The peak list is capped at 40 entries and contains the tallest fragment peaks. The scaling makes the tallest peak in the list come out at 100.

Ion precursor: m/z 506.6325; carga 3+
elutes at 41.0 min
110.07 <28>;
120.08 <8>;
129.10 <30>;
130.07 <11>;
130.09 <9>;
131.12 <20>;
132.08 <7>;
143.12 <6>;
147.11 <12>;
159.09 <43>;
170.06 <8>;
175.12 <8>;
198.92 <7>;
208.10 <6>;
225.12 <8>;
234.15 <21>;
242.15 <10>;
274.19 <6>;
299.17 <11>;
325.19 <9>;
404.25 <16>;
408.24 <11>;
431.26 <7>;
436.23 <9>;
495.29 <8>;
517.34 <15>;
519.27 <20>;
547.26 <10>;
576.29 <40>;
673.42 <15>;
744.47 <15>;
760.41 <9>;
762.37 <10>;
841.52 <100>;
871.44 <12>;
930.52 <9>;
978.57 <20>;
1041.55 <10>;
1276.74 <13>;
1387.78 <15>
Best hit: IQGLQHPAGVIGLSK
ID confidence: very high, 99%
Modified residues: none
Elemental formula: C68H116N20O19
Precursor mass error: +2.0 ppm
Explained intensity: 58%
Cleavages seen: 10 of 14
Protein match: PTS sugar transporter subunit IIA (fruA, A0A0B7GQS5)
Precursor neutral mass: 1516.876 Da
Stretches of unproven order: I1-Q2, L4-Q5, G9-V10, G12-L13
Fragment matches: 147.11 -> y1+; 234.15 -> y2+; 404.25 -> y4+; 517.34 -> y5+; 673.42 -> y7+; 744.47 -> y8+; 841.52 -> y9+; 978.57 -> y10+; 1276.74 -> y13+; 242.15 -> b2+; 299.17 -> b3+; 129.10 -> y1-H2O+; 130.09 -> y1-NH3+; 1387.78 -> y14-NH3+; 225.12 -> b2-NH3+; 325.19 -> int(PAGV); 436.23 -> int(GLQH); 495.29 -> int(PAGVIG); 110.07 -> imm(H)

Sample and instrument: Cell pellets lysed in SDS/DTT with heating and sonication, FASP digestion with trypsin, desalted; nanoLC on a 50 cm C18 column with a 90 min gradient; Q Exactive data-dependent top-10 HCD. Sample details: organism: Treponema phagedenis; material: cell pellet. Peptides were generated by digestion with trypsin. Run on Q Exactive.